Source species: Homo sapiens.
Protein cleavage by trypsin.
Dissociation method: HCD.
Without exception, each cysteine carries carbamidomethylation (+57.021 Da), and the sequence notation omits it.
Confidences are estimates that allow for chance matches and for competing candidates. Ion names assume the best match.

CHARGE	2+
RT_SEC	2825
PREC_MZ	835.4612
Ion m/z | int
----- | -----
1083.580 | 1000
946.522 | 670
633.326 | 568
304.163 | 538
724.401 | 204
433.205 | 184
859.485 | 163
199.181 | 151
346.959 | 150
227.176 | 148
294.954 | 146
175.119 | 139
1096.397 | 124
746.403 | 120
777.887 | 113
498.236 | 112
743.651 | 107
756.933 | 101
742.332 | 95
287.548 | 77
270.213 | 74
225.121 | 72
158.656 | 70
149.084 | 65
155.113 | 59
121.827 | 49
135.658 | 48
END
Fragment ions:
175.12,y1+
199.18,a2+
227.18,b2+
304.16,y2+
433.21,y3+
633.33,y5+
724.40,b7+
746.40,y6+
859.49,y7+
946.52,y8+
1083.58,y9+
Proposed sequence: LLSSSVHSLLSLEER
Confidence: 99%
Modifications: none | Elemental formula: C72H124N20O25 | Bonds covered: 9 of 14 | Source protein: Zinc finger CCHC domain-containing protein 14 (ZCCHC14, Q8WYQ9) | Measured neutral mass: 1668.908 Da